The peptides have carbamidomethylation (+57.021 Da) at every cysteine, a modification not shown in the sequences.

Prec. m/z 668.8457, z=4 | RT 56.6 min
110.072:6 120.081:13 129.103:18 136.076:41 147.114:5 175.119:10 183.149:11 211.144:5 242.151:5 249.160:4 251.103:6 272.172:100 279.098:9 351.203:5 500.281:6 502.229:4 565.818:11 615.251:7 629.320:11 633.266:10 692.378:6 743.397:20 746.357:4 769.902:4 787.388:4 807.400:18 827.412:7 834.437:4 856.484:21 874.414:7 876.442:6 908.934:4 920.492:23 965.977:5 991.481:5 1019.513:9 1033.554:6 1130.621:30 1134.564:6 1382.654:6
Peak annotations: {"136.076": "imm(Y)", "175.119": "y1", "211.144": "b2-NH3", "251.103": "int. YD-CO", "272.172": "y2", "279.098": "int. YD", "500.281": "y4", "629.320": "y5", "743.397": "b7", "769.902": "y12^2", "827.412": "b14^2", "856.484": "b8", "908.934": "y14^2", "965.977": "b16^2", "1019.513": "y8", "1134.564": "b10"}
Proposed sequence: KVLGTEDLYDYIDKYNIELDPR (90%)
Modified residues: none | Formula: C121H186N28O40 | Precursor mass error: +5.8 ppm | Matched intensity: 55% | Protein: Casein kinase II subunit alpha (CSNK2A1, P68400) | Protein positions: 247-268 | Taxon: Homo sapiens | Measured neutral mass: 2671.354 Da

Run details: Taxon: Homo sapiens. MS2 fragmentation method: HCD.